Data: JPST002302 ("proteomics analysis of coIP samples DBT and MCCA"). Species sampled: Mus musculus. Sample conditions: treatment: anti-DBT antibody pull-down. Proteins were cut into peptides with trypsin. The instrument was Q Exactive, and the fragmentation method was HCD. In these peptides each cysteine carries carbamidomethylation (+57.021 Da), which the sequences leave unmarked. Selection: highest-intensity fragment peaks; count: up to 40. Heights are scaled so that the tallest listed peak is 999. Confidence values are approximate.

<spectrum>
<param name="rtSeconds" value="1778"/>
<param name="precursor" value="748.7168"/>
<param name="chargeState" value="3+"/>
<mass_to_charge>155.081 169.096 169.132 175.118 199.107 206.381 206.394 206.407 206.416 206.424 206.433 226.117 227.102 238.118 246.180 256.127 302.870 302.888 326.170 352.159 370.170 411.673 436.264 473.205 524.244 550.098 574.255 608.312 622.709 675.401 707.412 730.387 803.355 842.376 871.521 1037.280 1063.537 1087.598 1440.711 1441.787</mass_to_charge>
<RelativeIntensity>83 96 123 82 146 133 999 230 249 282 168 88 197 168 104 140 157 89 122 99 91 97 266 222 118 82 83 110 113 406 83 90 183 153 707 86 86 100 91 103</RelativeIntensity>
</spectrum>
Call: (fo)-DVVMTQTPASVSEPVGGTVTIK 0.35; alternatively something unlisted 0.65
Labelled peaks: 675.401 [y7], 871.521 [y9], 436.264 [y9(2+)], 1087.598 [y11], 1441.787 [y15], 473.205 [b4], 574.255 [b5], 803.355 [b7], 238.118 [internal PAS-H2O], 256.127 [internal PAS], 326.170 [internal EPV]